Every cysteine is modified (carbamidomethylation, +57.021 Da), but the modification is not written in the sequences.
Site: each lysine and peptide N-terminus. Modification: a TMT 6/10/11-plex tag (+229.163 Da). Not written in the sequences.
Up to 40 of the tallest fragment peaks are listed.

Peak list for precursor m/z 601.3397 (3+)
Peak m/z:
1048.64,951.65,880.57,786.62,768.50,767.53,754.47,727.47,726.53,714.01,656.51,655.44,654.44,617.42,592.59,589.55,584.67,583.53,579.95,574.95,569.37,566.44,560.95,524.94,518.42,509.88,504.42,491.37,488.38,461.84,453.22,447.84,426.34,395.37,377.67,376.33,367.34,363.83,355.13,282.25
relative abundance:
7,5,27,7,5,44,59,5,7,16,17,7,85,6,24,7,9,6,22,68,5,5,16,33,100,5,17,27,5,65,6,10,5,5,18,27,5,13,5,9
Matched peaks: y1 +K 376.33, y2 +D 491.37, y3 +Y 654.44, y4 +I 767.53, y5 +L 880.57, y6 +A 951.65, y7 +P 1048.64, y7^2+ 524.94, b3 +LCN 617.42, b4 +H 754.47, b4^2+ 377.67, b5^2+ +P 426.34, b6^2+ +A 461.84, b7^2+ +L 518.42, b8^2+ +I 574.95, b9^2+ +Y 656.51, b10^2+ +D 714.01, a4 726.53, y3 iso1 655.44, y4 iso1 768.50
Proposed sequence: LCNHPALIYDK
Assignment confidence: confident, 99%
Chemical formula: C76[13C]8H134N18[15N]2O21S | Theoretical neutral mass: 1800.9962 Da | Precursor error: +0.6 ppm | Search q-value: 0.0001 | Protein: DNA repair and recombination protein RAD54-like (RAD54L, Q92698) | Protein positions: 456-466 | Observed mass: 1800.997 Da | Residues whose order the peaks leave open: L1-N3

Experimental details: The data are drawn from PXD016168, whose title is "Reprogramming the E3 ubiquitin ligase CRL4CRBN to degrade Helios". The sample is from Homo sapiens. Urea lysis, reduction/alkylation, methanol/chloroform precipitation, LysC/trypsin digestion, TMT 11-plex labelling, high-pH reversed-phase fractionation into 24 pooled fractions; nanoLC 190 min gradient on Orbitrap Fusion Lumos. Recorded for this sample: run type: fraction series; strain: Jurkat; material: cells; health: T-cell acute lymphoblastic leukemia cell line; time: 4 hours; tmt channels: vehicle (DMSO) x3, ALV1 1 µM, ALV2 1 µM; fraction: 14. Peptides were produced with trypsin as the protease. The measurements used Orbitrap Fusion Lumos as the mass spectrometer and CID for fragmentation. Fragment tolerance: 0.5 m/z.